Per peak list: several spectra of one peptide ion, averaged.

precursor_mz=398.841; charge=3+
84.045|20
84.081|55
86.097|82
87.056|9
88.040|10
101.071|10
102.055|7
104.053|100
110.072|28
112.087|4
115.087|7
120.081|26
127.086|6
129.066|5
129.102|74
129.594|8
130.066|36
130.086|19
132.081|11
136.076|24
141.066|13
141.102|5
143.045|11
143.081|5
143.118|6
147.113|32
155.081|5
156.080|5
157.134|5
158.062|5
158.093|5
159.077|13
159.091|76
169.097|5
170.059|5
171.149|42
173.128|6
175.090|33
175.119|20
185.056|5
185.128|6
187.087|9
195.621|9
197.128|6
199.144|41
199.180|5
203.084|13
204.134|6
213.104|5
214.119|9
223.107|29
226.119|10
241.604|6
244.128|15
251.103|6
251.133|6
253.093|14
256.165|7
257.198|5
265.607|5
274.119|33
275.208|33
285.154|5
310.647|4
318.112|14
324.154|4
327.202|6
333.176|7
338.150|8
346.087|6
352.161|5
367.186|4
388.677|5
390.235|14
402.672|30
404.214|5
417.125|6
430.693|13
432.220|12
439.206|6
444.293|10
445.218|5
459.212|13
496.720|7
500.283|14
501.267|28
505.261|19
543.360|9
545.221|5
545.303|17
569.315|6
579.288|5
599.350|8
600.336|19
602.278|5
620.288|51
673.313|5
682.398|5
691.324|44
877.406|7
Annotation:
- 147.113: y1 +K
- 275.208: y2 +K
- 390.235: y3 +D
- 195.621: y3 2+
- 505.261: y4 +D
- 620.288: y5 +N(deam)
- 310.647: y5 2+
- 691.324: y6 +A
- 877.406: y7 +W
- 439.206: y7 2+
- 496.720: y8 2+ +D
- 203.084: b2 +MA
- 318.112: b3 +D
- 129.102: y1-H2O
- 130.086: y1-NH3
- 257.198: y2-H2O
- 129.594: y2-NH3 2+
- 244.128: y4-H2O 2+
- 602.278: y5-H2O
- 673.313: y6-H2O
- 430.693: y7-NH3 2+
- 175.090: a2
- 346.087: internal N(deam)DD
- 417.125: internal AN(deam)DD
- 84.081: Imm-K-NH3
- 88.040: Imm-D
- 104.053: Imm-M
- 159.091: Imm-W
Ranked matches:
#1 MADWAN(deam)DDKK - 99%
Explained intensity: 44% | Cleavages seen: 8 of 9 | Protein match: Ketol-acid reductoisomerase (NADP(+)) (ilvC, P05793) | Protein positions: 317-326 | Species: Escherichia coli | Order not fixed by the main ion series: M1-A2

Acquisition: This one is from Escherichia coli. Ions fragmented via HCD.